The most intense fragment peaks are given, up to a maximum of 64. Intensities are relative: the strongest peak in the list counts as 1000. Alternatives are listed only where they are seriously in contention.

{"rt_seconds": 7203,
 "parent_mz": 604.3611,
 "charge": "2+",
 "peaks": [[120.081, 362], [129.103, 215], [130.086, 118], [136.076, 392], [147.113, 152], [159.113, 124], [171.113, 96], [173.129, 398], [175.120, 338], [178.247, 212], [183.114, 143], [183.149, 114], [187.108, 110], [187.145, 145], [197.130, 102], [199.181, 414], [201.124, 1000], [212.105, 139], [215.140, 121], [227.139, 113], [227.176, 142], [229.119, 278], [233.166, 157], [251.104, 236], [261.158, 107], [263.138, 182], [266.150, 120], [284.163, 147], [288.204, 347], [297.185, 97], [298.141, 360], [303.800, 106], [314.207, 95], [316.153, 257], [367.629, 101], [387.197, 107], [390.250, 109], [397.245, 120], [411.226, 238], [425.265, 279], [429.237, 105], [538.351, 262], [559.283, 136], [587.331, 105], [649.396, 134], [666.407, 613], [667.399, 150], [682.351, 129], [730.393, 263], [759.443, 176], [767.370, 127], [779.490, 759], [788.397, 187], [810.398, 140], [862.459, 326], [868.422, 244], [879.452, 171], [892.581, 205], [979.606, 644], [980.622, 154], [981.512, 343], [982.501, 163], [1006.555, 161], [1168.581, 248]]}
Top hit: DLSLLQIHIR
Assignment confidence: very high
Monoisotopic mass: 1206.7085 Da
Precursor mass error: -0.7 ppm
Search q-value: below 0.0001
Protein's organism: Caenorhabditis elegans
Order taken from the database: D1-L2
Peak labels: y1 175.120 | internal LL-CO 199.181 | a2 201.124 | internal LL 227.176 | b2 229.119 | y2 288.204 | b3-H2O 298.141 | internal LSL 314.207 | b3 316.153 | y6^2 390.250 | b4-H2O 411.226 | y3 425.265 | b4 429.237 | y4 538.351 | y5 666.407 | y6 779.490 | y7 892.581 | y8 979.606

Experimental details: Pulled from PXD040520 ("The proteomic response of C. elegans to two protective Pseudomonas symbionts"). The sample comes from Caenorhabditis elegans. The sample: material: whole body; genotype: wild type; treatment: Escherichia coli OP50 (control); time: 12 h post L4 (young adult); medium: peptone-free medium plates. Cleavage enzyme: trypsin. Measured on Orbitrap Fusion Lumos (HCD).